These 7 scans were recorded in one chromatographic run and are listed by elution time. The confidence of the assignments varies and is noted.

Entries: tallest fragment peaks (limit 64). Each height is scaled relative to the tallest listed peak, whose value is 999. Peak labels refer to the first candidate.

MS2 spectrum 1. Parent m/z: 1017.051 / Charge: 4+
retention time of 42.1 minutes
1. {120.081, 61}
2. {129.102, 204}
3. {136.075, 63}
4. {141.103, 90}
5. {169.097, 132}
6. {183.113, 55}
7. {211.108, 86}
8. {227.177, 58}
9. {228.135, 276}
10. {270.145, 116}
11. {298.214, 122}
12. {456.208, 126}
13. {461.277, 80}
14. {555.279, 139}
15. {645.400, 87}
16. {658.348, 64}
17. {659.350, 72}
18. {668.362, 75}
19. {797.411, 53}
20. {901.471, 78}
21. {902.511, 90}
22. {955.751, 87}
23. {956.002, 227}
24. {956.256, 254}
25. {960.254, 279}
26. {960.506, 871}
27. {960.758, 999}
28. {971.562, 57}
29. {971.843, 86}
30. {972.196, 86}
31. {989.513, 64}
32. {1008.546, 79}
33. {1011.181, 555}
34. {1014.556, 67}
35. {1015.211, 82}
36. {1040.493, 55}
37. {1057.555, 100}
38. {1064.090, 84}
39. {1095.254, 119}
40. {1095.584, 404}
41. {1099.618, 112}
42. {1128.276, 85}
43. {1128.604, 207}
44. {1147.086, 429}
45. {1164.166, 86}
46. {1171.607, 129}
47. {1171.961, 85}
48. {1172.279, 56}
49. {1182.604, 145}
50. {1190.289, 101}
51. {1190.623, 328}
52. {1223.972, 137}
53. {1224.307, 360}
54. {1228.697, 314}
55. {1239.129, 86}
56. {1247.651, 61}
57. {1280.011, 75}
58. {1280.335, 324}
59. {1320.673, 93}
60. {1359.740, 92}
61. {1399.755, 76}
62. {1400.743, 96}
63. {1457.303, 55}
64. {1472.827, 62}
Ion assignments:
y8 902.511
y11 +PTK 1228.697
y12 +M 1359.740
y13 +L 1472.827
y20 2+ 1064.090
y21 2+ +A 1099.618
y26 2+ 1399.755
y28 3+ +EN 1014.556
y29 3+ +E 1057.555
y30 3+ +L 1095.254
y31 3+ +V 1128.276
y33 3+ +GE 1190.289
y34 3+ +T 1223.972
y35 3+ +A 1247.651
y36 3+ +P 1280.011
y36 4+ 960.254
b2 +LN 228.135
y1-H2O 129.102
b2-NH3 211.108
b19-H2O 2+ 989.513
PAT internal 270.145
PATGE internal 456.208
Imm-F 120.081
y36 4+ M+1 960.506
y36 4+ M+2 960.758
y30 3+ M+1 1095.584
y31 3+ M+1 1128.604
y33 3+ M+1 1190.623
y34 3+ M+1 1224.307
y36 3+ M+1 1280.335
Hits:
- LNPATGEVLEENPDFLKAGDAAIVKLMPTKPLVMESVK | 0.90
PTMs: none | Theoretical neutral mass: 4064.1578 Da | Backbone bonds with an ion: 15 of 37 | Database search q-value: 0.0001 | Taxon: Methanococcus maripaludis

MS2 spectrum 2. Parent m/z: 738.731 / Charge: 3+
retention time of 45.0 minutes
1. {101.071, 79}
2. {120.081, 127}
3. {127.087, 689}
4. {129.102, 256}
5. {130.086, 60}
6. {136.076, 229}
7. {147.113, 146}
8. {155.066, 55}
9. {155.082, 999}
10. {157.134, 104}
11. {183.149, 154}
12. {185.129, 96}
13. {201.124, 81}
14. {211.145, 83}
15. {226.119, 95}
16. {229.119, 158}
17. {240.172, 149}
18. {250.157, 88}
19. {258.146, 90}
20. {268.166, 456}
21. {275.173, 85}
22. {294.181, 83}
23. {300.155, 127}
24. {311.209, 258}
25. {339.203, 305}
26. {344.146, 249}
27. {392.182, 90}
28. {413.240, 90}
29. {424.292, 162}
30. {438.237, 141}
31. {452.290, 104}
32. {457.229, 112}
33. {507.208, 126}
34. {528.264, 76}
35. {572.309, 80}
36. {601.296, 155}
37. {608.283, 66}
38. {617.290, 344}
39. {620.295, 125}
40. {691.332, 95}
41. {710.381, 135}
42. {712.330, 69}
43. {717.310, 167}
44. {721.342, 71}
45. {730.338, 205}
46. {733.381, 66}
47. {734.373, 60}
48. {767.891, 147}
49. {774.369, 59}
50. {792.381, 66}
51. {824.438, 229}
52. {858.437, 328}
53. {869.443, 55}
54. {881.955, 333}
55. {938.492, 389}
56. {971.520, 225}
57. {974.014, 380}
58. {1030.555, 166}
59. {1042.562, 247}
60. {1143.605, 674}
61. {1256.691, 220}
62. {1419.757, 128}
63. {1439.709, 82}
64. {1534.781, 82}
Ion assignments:
y1 +K 147.113
y2 +Q 275.173
y3 +Y 438.237
y4 +Y 601.296
y5 +E 730.338
y6 +K 858.437
y7 +I 971.520
y8 +A 1042.562
y9 +T 1143.605
y9 2+ 572.309
y10 +I 1256.691
y11 +Y 1419.757
y11 2+ 710.381
y12 +D 1534.781
y12 2+ 767.891
y13 2+ +L 824.438
y14 2+ +D 881.955
y15 2+ +L 938.492
y16 2+ +A 974.014
y17 2+ +L 1030.555
b2 +GP 155.082
b3 +L 268.166
b4 +A 339.203
b5 +L 452.290
y1-H2O 129.102
y1-NH3 130.086
y2-NH3 258.146
y5-H2O 712.330
b3-H2O 250.157
a2 127.087
a3 240.172
a4 311.209
a5 424.292
LA-CO internal 157.134
PL-CO internal 183.149
LA internal 185.129
LD-CO internal 201.124
PL internal 211.145
LD internal 229.119
ALD internal 300.155
DLD internal 344.146
LDY internal 392.182
LALD internal 413.240
LDLD internal 457.229
DLDY internal 507.208
Imm-Q 101.071
Imm-Y 136.076
Hits:
- GPLALDLDYITAIKEYYQK | 0.99
PTMs: none | Theoretical neutral mass: 2213.1620 Da | Backbone bonds with an ion: 17 of 18 | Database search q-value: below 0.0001 | Taxon: Methanococcus maripaludis

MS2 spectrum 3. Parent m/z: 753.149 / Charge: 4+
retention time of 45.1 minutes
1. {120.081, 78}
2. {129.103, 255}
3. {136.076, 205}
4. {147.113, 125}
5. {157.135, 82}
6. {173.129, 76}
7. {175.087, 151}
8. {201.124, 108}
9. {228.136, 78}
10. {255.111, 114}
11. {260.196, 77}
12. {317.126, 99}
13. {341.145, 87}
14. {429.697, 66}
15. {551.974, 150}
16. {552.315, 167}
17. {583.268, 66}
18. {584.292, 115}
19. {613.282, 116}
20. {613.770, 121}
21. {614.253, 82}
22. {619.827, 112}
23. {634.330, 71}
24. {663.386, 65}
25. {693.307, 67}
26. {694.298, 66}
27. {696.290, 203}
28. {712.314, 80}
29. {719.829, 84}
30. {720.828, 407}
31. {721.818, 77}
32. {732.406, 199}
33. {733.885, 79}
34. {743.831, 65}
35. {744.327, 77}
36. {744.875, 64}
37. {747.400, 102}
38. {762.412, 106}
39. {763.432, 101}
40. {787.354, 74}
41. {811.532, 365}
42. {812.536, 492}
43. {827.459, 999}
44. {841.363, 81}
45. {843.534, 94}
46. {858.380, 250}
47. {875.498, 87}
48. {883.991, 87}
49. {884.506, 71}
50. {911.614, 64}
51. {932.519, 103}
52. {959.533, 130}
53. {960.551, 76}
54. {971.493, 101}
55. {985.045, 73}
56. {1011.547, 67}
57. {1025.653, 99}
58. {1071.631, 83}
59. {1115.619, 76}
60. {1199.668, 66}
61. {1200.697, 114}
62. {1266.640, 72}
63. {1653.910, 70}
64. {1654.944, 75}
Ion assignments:
y1 +K 147.113
y2 +I 260.196
y8 843.534
y10 +EV 1071.631
y11 +E 1200.697
y15 1653.910
y15 2+ 827.459
y15 3+ 551.974
y16 2+ +I 883.991
b2 +LS 201.124
b7 787.354
b8 +A 858.380
y1-H2O 129.103
y16-NH3 2+ 875.498
y19-NH3 2+ 1011.547
b8-NH3 841.363
a2 173.129
PEN internal 341.145
PENLEE internal 712.314
Hits:
- LSDDELNAIANSIPENLEEVDVGKLAIK | 0.90
PTMs: none | Theoretical neutral mass: 3008.5554 Da | Backbone bonds with an ion: 10 of 27 | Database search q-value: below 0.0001 | Taxon: Methanococcus maripaludis

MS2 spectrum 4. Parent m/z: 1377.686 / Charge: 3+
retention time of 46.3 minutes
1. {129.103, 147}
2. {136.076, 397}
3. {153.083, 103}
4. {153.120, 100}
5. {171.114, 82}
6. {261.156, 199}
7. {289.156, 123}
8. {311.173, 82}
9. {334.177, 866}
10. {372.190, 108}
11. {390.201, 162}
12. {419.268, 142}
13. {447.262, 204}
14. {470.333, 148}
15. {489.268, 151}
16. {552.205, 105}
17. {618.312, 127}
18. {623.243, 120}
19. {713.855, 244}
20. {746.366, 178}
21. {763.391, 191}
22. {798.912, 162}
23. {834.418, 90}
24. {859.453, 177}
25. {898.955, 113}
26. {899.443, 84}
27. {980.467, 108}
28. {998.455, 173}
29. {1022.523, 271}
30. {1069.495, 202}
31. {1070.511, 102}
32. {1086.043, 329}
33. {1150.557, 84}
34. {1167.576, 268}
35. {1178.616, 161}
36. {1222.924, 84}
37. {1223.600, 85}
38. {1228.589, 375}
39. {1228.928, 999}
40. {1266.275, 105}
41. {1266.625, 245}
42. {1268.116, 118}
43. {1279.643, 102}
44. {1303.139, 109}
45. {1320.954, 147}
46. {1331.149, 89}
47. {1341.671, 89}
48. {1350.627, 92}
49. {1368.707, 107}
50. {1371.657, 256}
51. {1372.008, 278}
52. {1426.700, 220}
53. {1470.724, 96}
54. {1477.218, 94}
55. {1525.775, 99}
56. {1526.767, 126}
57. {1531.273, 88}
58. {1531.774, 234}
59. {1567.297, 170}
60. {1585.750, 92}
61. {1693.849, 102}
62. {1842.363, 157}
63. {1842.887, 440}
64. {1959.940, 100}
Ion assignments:
y2 +NK 261.156
y3 +E 390.201
y4 +V 489.268
y5 +E 618.312
y7 +LQ 859.453
y8 +Y 1022.523
y10 +GV 1178.616
y11 +Y 1341.671
y12 +E 1470.724
y13 +D 1585.750
y21 2+ 1268.116
y26 2+ 1531.774
y27 2+ +A 1567.297
y32 2+ 1842.887
y33 3+ +L 1266.625
b2 +VA 171.114
b3 +Y 334.177
b4 +L 447.262
b7 +PSD 746.366
b9 +HD 998.455
b10 +A 1069.495
b12 +PL 1279.643
b13 +F 1426.700
b13 2+ 713.855
b14 +V 1525.775
b14 2+ 763.391
b15 2+ +A 798.912
b16 2+ +A 834.418
b17 2+ +E 898.955
b18 +Y 1959.940
b18 2+ 980.467
b24 2+ 1331.149
b26 2+ +EY 1477.218
y1-H2O 129.103
y3-H2O 372.190
y20-H2O 2+ 1223.600
a4 419.268
precursor-H2O 3+ 1371.657
precursor-NH3 3+ 1372.008
PSDHD internal 552.205
PSDHDA internal 623.243
Imm-Y 136.076
b14 M+1 1526.767
Hits:
- VAYLPSDHDAPLFVAAEYPDVFKDEYGVYLQEVENK | 0.55
- VAYLPSDHDAPLFVAAEYPNVFKDEYGVYLQEVENK via the M+1 peak | 0.35

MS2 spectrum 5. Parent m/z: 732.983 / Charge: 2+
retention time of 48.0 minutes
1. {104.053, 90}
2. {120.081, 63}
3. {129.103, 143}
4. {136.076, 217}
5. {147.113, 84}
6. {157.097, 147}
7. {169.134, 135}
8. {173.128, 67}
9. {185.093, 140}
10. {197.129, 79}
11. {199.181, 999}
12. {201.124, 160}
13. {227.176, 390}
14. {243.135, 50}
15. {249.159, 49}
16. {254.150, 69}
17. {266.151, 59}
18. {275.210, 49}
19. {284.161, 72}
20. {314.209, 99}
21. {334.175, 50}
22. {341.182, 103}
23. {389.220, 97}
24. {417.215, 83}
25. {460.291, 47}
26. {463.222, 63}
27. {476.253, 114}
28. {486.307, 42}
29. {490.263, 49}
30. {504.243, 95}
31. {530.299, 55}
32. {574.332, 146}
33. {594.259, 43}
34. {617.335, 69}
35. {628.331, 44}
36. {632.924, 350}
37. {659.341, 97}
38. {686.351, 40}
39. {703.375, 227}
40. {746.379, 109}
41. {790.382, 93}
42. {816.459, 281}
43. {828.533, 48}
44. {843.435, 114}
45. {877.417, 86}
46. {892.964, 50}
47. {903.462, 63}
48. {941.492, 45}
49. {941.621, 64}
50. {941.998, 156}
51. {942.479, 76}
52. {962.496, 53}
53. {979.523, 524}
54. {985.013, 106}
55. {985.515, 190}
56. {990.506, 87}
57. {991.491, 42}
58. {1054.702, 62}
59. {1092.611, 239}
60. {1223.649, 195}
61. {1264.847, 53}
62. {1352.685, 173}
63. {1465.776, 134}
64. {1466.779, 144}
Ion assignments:
y1 +K 147.113
y7 828.533
y8 +L 941.621
y9 +L 1054.702
y11 +PL 1264.847
y11 2+ 632.924
b2 +SL 201.124
y1-H2O 129.103
a2 173.128
Hits:
- SLPLLLVVRDVLK | 0.90
PTMs: none | Theoretical neutral mass: 1463.9439 Da | Backbone bonds with an ion: 5 of 12 | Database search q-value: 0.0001 | Taxon: Methanococcus maripaludis

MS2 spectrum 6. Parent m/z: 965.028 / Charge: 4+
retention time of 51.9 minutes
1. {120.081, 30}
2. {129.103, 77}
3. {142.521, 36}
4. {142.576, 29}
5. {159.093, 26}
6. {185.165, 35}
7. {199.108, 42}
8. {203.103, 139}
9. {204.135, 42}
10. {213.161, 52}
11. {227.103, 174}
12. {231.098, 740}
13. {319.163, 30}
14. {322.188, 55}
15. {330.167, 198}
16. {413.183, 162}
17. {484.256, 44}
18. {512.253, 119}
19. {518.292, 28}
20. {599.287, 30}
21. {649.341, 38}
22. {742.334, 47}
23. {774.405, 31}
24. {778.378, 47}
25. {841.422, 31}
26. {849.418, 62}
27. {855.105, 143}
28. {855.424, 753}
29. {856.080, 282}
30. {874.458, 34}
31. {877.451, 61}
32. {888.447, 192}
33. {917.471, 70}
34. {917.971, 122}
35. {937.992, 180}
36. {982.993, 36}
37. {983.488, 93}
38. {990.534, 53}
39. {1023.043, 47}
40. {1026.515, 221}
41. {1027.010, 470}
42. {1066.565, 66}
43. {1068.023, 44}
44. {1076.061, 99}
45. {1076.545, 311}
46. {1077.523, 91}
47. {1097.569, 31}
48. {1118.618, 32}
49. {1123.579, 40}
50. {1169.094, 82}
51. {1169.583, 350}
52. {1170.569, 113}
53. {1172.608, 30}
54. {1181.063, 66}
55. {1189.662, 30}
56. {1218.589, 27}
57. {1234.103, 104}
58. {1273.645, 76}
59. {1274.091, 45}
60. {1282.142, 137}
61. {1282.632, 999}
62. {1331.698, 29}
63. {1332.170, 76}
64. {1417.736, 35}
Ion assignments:
y2 +FR 322.188
y15 2+ 937.992
y17 2+ +GI 1023.043
y18 2+ +S 1066.565
b2 +VL 213.161
a2 185.165
Imm-F 120.081
Hits:
- VLLELDVPLKEFSEISGIPYSTLYKITNEKDFR | 0.60
- other | 0.40
Another precursor seems to contribute: TEVPEWVSMSAEDIEAKIVEMAKDGK (3+), giving y2 204.135, b2 231.098, y3 319.163, b3 330.167, y5 518.292, y6 649.341, y7 778.378, y8 877.451, y9 990.534, y11 1189.662

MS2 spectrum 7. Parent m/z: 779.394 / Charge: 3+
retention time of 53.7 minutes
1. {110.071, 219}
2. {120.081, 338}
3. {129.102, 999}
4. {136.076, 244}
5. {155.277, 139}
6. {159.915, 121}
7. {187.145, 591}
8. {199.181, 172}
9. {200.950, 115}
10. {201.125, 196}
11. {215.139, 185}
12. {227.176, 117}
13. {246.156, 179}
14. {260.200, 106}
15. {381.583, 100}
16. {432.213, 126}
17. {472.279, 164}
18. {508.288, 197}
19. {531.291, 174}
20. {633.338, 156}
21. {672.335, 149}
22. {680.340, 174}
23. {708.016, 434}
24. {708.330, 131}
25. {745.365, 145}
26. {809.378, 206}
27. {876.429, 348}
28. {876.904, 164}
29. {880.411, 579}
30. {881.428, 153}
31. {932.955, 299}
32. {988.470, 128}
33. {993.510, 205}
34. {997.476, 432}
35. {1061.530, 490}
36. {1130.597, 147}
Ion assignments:
y4 508.288
y6 +GD 680.340
y7 +E 809.378
y8 +A 880.411
y9 +L 993.510
y13 2+ 745.365
y16 2+ +IFD 932.955
y17 2+ +E 997.476
y18 2+ +K 1061.530
y18 3+ 708.016
b2 +TL 215.139
b4 +KE 472.279
b11 2+ 672.335
b17 2+ 988.470
a2 187.145
Imm-H 110.071
Imm-F 120.081
Hits:
- TLKEIFDIMDHLAEGDFSVR | 0.99
PTMs: none | Theoretical neutral mass: 2335.1518 Da | Backbone bonds with an ion: 10 of 19 | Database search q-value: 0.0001 | Taxon: Methanococcus maripaludis

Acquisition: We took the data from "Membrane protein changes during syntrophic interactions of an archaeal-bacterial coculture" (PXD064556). The study covers Nitratidesulfovibrio vulgaris str. Hildenborough and Methanococcus maripaludis S2. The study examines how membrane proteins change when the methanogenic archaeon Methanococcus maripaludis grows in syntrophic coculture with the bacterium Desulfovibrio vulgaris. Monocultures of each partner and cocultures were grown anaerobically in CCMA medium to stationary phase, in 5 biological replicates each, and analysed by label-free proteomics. Experimental condition: treatment: monoculture; material: whole cells; medium: CCMA medium, anaerobic, 37 °C; time: stationary phase. Proteins were proteolysed with trypsin. Instrument: Orbitrap Exploris 480; fragmentation: HCD.